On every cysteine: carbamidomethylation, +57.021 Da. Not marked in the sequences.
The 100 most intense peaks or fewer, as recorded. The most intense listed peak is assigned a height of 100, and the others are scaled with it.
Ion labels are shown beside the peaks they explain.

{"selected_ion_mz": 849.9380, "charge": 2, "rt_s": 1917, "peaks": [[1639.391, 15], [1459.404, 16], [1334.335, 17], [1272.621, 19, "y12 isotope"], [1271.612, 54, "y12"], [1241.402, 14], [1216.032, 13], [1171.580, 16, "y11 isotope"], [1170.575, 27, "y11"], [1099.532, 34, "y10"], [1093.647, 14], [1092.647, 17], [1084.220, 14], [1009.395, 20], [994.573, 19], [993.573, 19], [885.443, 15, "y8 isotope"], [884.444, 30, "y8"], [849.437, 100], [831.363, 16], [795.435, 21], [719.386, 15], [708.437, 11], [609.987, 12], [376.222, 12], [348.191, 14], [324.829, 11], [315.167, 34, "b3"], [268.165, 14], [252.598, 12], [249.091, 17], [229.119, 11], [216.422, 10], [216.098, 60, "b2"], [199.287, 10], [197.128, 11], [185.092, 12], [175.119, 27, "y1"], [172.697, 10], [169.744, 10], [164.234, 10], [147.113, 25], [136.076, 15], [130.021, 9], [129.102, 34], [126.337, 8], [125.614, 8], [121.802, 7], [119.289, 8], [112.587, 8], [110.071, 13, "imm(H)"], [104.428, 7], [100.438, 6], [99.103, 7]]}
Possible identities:
- TNVLTASQGEAIMAHR - highly likely
Modified residues: none
Chemical formula: C70H119N23O24S
Monoisotopic mass: 1697.8519 Da
Error: +5.6 ppm
Share of listed intensity explained: 33%
Bonds covered: 7 of 15

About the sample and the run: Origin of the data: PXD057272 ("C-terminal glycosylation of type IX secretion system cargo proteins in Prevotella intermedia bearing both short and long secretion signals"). The sample was obtained from Prevotella intermedia ATCC 25611 = DSM 20706. Conditions of this sample: strain: ATCC 25611; medium: brain-heart infusion and tryptic soy broth with hemin, vitamin K and cysteine; time: 24 h growth. The protein sample was treated with trypsin for digestion. The mass spectrometer used for acquisition was Orbitrap Fusion Lumos.